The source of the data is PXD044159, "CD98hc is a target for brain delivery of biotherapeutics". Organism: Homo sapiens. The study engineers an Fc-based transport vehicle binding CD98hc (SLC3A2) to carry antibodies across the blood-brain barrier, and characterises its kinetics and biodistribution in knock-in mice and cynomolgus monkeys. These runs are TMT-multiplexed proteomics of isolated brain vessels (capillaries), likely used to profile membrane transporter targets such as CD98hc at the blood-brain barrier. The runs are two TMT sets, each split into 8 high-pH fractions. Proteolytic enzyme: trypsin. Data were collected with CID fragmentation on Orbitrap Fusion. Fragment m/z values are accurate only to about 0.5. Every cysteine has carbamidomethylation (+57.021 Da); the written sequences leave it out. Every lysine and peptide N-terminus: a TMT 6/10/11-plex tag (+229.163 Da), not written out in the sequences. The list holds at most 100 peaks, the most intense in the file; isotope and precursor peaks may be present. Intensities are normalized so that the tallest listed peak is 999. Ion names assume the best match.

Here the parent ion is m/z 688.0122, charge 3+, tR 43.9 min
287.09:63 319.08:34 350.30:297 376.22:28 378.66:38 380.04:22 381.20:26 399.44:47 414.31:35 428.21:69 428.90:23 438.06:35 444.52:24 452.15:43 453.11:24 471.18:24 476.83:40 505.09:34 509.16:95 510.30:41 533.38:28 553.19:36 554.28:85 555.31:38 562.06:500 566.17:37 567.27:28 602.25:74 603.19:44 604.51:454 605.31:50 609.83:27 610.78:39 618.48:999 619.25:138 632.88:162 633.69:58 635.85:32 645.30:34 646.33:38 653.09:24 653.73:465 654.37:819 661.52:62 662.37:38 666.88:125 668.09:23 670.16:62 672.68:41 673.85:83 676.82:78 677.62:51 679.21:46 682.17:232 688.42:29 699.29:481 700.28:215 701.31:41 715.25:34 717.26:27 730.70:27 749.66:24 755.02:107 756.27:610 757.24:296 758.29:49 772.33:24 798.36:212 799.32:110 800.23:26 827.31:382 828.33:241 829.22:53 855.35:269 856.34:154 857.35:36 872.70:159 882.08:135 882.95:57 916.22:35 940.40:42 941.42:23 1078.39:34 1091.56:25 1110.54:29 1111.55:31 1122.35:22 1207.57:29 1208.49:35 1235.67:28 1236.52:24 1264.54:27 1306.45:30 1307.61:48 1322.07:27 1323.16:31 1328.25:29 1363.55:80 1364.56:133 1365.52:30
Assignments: y3+ +SGR (319.08), y5+ +GE (505.09), y6+ +P (602.25), y7+ +P (699.29), y7++ (350.30), y8+ +G (756.27), y9+ +A (827.31), y10+ +L (940.40), y12+ +P(ox)G (1110.54), y13+ +P (1207.57), y13++ (604.51), y14+ +G (1264.54), y14++ (632.88), y16++ +PM(ox) (755.02), b1+ +G (287.09), b4+ +PP(ox)G (554.28), b6+ +PM(ox) (798.36), b7+ +G (855.35), b10++ +PP(ox)G (562.06), b11+ +L (1235.67), b11++ (618.48), b12++ +A (653.73), b13+ +G (1363.55), b17++ (872.70), b4+ M+1 (555.31), y7+ M+1 (700.28), y8+ M+1 (757.24), b6+ M+1 (799.32), y9+ M+1 (828.33), b7+ M+1 (856.34), y10+ M+1 (941.42), b11+ M+1 (1236.52)
Candidates, best first: {"GPP(ox)GPM(ox)GPP(ox)GLAGPPGESGR": "uncertain", "GPP(ox)GP(ox)MGPP(ox)GLAGPPGESGR": "outside chance"}
Too few site-determining ions to place the modification firmly.